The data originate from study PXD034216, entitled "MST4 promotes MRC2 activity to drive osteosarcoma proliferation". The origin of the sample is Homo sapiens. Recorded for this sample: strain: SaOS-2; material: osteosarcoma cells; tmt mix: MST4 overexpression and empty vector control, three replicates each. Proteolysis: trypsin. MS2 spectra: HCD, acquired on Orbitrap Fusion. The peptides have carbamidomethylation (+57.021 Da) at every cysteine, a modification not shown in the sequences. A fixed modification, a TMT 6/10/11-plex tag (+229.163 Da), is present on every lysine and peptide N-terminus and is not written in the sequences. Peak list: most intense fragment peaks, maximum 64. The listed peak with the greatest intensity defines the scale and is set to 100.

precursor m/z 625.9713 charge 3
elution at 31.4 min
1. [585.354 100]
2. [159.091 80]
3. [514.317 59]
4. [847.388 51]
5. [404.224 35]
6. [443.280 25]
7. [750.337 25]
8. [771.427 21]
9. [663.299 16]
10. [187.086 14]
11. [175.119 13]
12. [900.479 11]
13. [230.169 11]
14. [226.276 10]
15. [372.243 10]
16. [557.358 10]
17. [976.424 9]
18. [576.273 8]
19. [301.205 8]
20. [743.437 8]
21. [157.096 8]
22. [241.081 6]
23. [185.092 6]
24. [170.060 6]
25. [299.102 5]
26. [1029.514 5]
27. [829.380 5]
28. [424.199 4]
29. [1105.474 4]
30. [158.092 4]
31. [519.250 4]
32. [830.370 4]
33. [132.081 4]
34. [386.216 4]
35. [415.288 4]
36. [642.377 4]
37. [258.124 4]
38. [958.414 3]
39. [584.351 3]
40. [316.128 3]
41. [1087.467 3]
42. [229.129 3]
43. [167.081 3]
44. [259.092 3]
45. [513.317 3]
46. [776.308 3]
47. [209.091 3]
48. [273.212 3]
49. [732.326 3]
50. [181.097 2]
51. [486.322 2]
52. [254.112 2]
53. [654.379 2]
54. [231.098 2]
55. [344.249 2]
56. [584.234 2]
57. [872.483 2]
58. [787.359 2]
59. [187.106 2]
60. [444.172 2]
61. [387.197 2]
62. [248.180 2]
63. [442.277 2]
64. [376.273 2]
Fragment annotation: 175.12 y1, 404.22 y4, 519.25 y5, 576.27 y6, 663.30 y7, 750.34 y8, 847.39 y9, 424.20 y9++, 976.42 y10, 1105.47 y11, 301.21 b1, 372.24 b2, 443.28 b3, 514.32 b4, 585.35 b5, 771.43 b6, 900.48 b7, 1029.51 b8, 158.09 y1-NH3, 229.13 y2-NH3, 386.22 y4-H2O, 387.20 y4-NH3, 732.33 y8-H2O, 829.38 y9-H2O, 830.37 y9-NH3, 958.41 y10-H2O, 1087.47 y11-H2O, 273.21 a1, 344.25 a2, 415.29 a3, 486.32 a4, 557.36 a5, 743.44 a6, 872.48 a7, 157.10 PS-CO internal, 167.08 PS-H2O internal, 185.09 PS internal, 231.10 EE-CO internal, 241.08 EE-H2O internal, 258.12 AW internal, 259.09 EE internal, 316.13 WE internal, 444.17 PSSGN[Deamidated] internal, 159.09 imm(W), 230.17 tag ion
Best match: AAAAAWEEPSSGN[Deamidated]GTAR, secure
Molecular formula: C76[13C]4H123N22[15N]O29
Calculated mass: 1874.8962 Da
Explained intensity: 89%
Cleavages seen: 14 of 16
Source protein: Protein RCC2 (RCC2, Q9P258)
Taxon: Homo sapiens
Order not shown by the fragments: G14-A16